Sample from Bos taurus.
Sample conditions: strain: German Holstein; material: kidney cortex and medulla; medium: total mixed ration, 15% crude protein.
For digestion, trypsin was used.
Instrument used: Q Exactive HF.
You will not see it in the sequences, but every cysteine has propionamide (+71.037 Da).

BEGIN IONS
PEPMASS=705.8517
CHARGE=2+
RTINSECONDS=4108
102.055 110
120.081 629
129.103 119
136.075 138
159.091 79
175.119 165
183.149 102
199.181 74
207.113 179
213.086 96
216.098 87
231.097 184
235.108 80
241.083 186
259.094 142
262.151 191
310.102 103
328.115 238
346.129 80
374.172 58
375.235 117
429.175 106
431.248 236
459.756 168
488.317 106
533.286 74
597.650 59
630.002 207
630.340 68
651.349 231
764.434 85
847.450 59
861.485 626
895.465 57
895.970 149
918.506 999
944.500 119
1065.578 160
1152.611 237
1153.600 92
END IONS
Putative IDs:
1) EESFGPIM(diox)IISR (0.90)
Modified residues: dioxidation on M8
Monoisotopic mass: 1409.6861 Da
Precursor error: +2.0 ppm
Share of listed intensity explained: 75%
Bond coverage: 10 of 11
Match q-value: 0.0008
Species: Bos taurus
Precursor neutral mass: 1409.689 Da
Fragment ions: a1 102.055, imm. F 120.081, y1 175.119, int SF-CO 207.113, a2 231.097, int SF 235.108, b2-H2O 241.083, b2 259.094, y2 262.151, b3-H2O 328.115, b3 346.129, int PIM(diox) 374.172, y3 375.235, y7++ 431.248, y8++ 459.756, y4 488.317, y9++ 533.286, y5 651.349, y6 764.434, y7 861.485, y8 918.506, y9 1065.578, y10 1152.611